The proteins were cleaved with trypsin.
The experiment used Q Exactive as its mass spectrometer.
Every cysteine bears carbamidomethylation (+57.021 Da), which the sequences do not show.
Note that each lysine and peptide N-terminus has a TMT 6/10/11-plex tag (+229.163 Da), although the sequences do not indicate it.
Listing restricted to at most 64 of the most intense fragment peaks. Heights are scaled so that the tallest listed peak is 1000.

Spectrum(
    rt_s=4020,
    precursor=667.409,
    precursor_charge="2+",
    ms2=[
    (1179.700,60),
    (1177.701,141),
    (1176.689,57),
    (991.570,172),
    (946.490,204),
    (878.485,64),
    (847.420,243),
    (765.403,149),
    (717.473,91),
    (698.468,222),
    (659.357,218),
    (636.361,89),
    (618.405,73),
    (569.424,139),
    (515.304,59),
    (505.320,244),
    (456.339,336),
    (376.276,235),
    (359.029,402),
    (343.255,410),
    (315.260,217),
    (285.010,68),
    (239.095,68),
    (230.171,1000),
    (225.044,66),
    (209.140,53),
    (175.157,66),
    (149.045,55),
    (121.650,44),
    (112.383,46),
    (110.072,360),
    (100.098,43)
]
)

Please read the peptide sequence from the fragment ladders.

The precursor at m/z 667.409 with charge 2+ has a neutral mass of 1332.803 Da.

y-ion series, C-terminus onward, starting at 19.018 (water plus a proton):
y1 376.276: +357.258 = K(+229.16)
y2 505.320: +129.044 = E
y3 636.361: +131.041 = M
y4 765.403: +129.042 = E
y5 878.485: +113.082 = L/I
y6 991.570: +113.085 = L/I
Whole peptide (MH+) minus the last y ion: 342.24 = L/I with the terminal +229.16

b ladder from the N-terminus, baseline proton = 1.007:
b1 343.255: +342.248 = L/I with the terminal +229.16
b2 456.339: +113.084 = L/I
b3 569.424: +113.085 = L/I
b4 698.468: +129.044 = E
End of the b ladder to MH+ - H2O: 617.33 = unidentified residues

The peptide in the match is LLIEMEK, at 1332.809 Da by calculation. The mass differences alone cannot distinguish L from I.

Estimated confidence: confident, 99%
Labelled peaks:
376.276 y1 +K
505.320 y2 +E
636.361 y3 +M
765.403 y4 +E
878.485 y5 +I
991.570 y6 +L
343.255 b1 +L
456.339 b2 +L
569.424 b3 +I
698.468 b4 +E
315.260 a1
230.171 tag ion